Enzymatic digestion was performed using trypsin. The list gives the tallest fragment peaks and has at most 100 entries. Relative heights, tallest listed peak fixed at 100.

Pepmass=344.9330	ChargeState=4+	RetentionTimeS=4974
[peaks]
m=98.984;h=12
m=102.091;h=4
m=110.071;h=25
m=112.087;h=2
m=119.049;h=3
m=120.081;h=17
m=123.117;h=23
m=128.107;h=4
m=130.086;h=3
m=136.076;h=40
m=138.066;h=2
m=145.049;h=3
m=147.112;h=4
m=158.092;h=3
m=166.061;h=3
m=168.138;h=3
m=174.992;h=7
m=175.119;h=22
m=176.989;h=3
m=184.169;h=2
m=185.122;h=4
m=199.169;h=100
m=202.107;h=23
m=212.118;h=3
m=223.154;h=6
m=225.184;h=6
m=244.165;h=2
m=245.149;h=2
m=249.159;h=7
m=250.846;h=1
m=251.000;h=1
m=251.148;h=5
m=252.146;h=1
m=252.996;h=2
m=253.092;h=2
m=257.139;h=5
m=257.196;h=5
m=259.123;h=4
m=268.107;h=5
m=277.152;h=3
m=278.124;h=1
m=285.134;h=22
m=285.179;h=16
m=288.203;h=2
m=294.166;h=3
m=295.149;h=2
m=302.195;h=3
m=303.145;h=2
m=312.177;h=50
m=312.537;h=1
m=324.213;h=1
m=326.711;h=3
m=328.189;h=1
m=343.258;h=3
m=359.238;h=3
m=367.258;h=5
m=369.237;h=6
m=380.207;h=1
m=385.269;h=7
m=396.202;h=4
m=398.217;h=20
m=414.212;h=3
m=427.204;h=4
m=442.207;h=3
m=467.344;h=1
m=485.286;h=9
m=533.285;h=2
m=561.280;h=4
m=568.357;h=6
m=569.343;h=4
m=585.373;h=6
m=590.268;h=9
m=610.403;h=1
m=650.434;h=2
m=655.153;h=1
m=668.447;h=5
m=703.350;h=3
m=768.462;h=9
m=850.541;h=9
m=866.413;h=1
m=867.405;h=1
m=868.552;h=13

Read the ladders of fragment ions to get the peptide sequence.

A neutral mass of 1375.703 Da follows from the precursor at m/z 344.9330 with charge 4+.

Beginning at water plus a proton (19.018), read the y ions from the C-terminus:
y1 175.119: +156.101 = R
y2 312.177: +137.058 = H
y3 427.204: +115.027 = D
y4 590.268: +163.064 = Y
y5 703.350: +113.082 = L/I
y6 866.413: +163.063 = Y
Last y -> MH+ (whole peptide): 510.30 = an unassigned stretch

These steps get as far as [510.30]YLYDHR, leaving the gaps open. Leu and Ile weigh the same, so both are written L.

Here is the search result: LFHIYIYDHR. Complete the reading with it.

Gap 510.30 -> LFHI (510.295)
Calculated mass 1375.704 Da; observed 1375.703 Da.

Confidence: 99%
Fragment matches: y2 = 312.177, imm. Y = 136.076, imm. H = 110.071, y1 = 175.119, b3 = 398.217, imm. F = 120.081, y4 = 590.268, y3 = 427.204, internal FHIY = 561.280, y1-NH3 = 158.092, internal HIY = 414.212, y5 = 703.350, y2-H2O = 294.166, imm. R-NH3 = 112.087, y2-NH3 = 295.149, y6 = 866.413, b3-H2O = 380.207